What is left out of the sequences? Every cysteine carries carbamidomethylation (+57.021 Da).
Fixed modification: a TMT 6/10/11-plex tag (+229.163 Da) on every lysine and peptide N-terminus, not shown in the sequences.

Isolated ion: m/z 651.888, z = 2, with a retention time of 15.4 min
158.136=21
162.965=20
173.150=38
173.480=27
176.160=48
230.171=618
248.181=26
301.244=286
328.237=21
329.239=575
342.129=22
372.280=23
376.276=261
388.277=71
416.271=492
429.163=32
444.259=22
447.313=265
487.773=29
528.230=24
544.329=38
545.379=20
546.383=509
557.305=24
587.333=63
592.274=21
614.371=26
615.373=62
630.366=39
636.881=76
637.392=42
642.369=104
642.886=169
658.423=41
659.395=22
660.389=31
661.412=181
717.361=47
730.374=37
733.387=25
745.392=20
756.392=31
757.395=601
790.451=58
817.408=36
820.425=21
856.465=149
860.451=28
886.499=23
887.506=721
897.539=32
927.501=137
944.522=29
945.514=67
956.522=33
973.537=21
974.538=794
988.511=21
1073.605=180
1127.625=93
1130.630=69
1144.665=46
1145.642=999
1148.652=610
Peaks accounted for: [(974.538, "y7+"), (887.506, "y6+"), (230.171, "intact tag"), (757.395, "b5+"), (329.239, "b1+"), (546.383, "y3+"), (416.271, "b2+"), (301.244, "a1+"), (447.313, "y2+"), (376.276, "y1+"), (661.412, "y4+"), (642.886, "precursor-H2O++"), (856.465, "b6+"), (927.501, "b7+"), (642.369, "b4+"), (388.277, "a2+"), (790.451, "y5+"), (956.522, "y7-H2O+"), (429.163, "internal-SPED"), (487.773, "y7++"), (614.371, "a4+"), (342.129, "internal-PED"), (444.259, "y6++")]
Best match: VSPEDVAK - 0.99
Molecular formula: C52[13C]8H101N11[15N]2O18
Share of listed intensity explained: 66%
Bonds covered: 7 of 7
Measured neutral mass: 1301.761 Da
Order not fixed by the main ion series: none

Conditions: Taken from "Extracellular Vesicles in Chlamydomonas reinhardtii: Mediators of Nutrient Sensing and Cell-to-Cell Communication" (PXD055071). In terms of species, the sample is from Chlamydomonas reinhardtii. Conditions of this sample: material: extracellular vesicles from culture medium. Proteolytic enzyme: trypsin. The peptide ions were fragmented by HCD; the mass spectrometer was Orbitrap Fusion.